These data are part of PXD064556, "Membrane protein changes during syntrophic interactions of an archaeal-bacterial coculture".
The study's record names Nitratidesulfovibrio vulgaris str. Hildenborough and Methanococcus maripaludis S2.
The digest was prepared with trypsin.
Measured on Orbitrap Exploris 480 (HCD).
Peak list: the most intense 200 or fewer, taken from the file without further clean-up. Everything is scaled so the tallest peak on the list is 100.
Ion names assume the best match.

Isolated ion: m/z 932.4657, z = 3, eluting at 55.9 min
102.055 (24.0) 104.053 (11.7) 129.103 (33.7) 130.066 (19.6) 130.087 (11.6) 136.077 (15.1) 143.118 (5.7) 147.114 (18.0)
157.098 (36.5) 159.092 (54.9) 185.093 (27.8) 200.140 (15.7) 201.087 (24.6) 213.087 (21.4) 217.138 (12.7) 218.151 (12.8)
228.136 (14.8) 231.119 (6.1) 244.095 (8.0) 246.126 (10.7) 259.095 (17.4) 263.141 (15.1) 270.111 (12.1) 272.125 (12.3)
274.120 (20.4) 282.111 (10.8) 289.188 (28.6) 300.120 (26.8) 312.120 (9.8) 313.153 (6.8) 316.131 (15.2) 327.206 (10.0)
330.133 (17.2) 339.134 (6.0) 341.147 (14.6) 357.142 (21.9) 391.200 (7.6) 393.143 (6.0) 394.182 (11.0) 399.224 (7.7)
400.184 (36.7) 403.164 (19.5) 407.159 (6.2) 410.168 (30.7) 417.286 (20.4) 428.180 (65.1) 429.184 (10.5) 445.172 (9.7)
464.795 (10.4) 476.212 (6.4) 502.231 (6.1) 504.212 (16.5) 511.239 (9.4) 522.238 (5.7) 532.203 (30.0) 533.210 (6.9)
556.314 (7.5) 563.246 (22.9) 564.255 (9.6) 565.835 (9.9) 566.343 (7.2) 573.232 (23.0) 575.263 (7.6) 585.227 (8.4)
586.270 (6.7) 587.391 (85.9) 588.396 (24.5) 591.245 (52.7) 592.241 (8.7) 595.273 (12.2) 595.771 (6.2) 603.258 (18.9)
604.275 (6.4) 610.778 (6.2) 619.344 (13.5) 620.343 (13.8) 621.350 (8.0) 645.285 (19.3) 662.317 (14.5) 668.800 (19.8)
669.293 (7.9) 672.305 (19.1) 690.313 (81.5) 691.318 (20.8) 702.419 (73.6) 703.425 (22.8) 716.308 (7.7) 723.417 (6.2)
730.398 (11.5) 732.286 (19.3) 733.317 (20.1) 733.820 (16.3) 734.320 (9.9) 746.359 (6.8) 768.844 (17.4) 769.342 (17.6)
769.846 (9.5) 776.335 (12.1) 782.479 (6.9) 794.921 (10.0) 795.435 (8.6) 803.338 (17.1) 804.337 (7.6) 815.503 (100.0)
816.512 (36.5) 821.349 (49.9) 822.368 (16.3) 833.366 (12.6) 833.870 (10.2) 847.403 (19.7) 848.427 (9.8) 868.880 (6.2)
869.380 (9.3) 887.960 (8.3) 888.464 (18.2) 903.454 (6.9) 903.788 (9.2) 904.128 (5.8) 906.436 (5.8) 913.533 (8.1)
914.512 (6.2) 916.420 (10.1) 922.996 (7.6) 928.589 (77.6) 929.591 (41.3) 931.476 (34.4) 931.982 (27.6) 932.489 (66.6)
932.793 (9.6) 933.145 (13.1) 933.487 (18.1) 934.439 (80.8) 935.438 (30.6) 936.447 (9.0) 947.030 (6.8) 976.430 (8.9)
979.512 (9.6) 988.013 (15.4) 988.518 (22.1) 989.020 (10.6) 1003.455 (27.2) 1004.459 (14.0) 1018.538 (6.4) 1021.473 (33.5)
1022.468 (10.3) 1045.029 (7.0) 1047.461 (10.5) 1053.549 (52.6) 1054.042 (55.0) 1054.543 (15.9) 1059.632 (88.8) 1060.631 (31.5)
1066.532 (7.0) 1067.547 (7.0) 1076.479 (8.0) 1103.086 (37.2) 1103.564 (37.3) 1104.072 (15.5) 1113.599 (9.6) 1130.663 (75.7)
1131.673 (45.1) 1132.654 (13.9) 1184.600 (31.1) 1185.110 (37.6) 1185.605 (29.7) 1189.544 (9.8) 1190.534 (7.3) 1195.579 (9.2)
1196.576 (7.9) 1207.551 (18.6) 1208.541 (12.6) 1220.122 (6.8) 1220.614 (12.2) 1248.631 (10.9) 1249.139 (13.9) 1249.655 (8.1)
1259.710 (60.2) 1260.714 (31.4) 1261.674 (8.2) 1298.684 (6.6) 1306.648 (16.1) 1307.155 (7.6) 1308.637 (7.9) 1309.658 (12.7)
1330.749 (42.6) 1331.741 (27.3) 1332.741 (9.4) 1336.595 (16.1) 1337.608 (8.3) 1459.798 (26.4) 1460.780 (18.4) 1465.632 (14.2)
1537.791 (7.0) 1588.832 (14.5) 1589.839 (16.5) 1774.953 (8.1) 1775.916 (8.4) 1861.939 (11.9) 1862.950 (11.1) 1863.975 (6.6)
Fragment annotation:
147.114,y1+
218.151,y2+
289.188,y3+
417.286,y4+
587.391,y6+
702.419,y7+
815.503,y8+
928.589,y9+
464.795,y9++
1059.632,y10+
1130.663,y11+
565.835,y11++
1259.710,y12+
1330.749,y13+
1459.798,y14+
730.398,y14++
1588.832,y15+
794.921,y15++
887.960,y16++
1861.939,y17+
988.013,y18++
1053.549,y19++
1103.086,y20++
1184.600,y21++
1220.122,y22++
1248.631,y23++
903.454,y25+++
185.093,b2+
300.120,b3+
357.142,b4+
428.180,b5+
591.245,b6+
690.313,b7+
821.349,b8+
934.439,b9+
1021.473,b10+
1207.551,b11+
1336.595,b12+
1465.632,b13+
129.103,y1-H2O+
130.087,y1-NH3+
200.140,y2-H2O+
979.512,y18-NH3++
1045.029,y19-NH3++
282.111,b3-H2O+
339.134,b4-H2O+
410.168,b5-H2O+
573.232,b6-H2O+
672.305,b7-H2O+
803.338,b8-H2O+
916.420,b9-H2O+
1003.455,b10-H2O+
1189.544,b11-H2O+
157.098,a2+
272.125,a3+
400.184,a5+
563.246,a6+
662.317,a7+
201.087,int(EA)
213.087,int(PD)
231.119,int(VM)
244.095,int(DGA)
246.126,int(SW-CO)
259.095,int(EE)
263.141,int(YV)
270.111,int(PDG)
274.120,int(SW)
312.120,int(EEA-H2O)
316.131,int(WE)
330.133,int(EEA)
341.147,int(PDGA)
391.200,int(GAYV)
394.182,int(YVM)
399.224,int(LLDG)
403.164,int(SWE)
407.159,int(DGAY)
445.172,int(WEE)
504.212,int(PDGAY)
532.203,int(SWEE)
102.055,imm(E)
104.053,imm(M)
136.077,imm(Y)
159.092,imm(W)
429.184,b5+ 13C
533.210,int(SWEE) 13C
588.396,y6+ 13C
691.318,b7+ 13C
703.425,y7+ 13C
804.337,b8-H2O+ 13C
816.512,y8+ 13C
903.788,y25+++ 13C
904.128,y25+++ 13C2
929.591,y9+ 13C
935.438,b9+ 13C
936.447,b9+ 13C2
988.518,y18++ 13C
989.020,y18++ 13C2
1004.459,b10-H2O+ 13C
1022.468,b10+ 13C
1054.042,y19++ 13C
1054.543,y19++ 13C2
1060.631,y10+ 13C
1131.673,y11+ 13C
1185.110,y21++ 13C
1185.605,y21++ 13C2
1220.614,y22++ 13C
1249.139,y23++ 13C
1260.714,y12+ 13C
1337.608,b12+ 13C
1589.839,y15+ 13C
1862.950,y17+ 13C
Best hit: SPDGAYVMISWEEAEAMLLDGLKAAK
P(correct): 0.55
Also possible: PSDGAYVMISWEEAEAMLLDGLKAAK, 0.45
Neutral mass: 2794.375 Da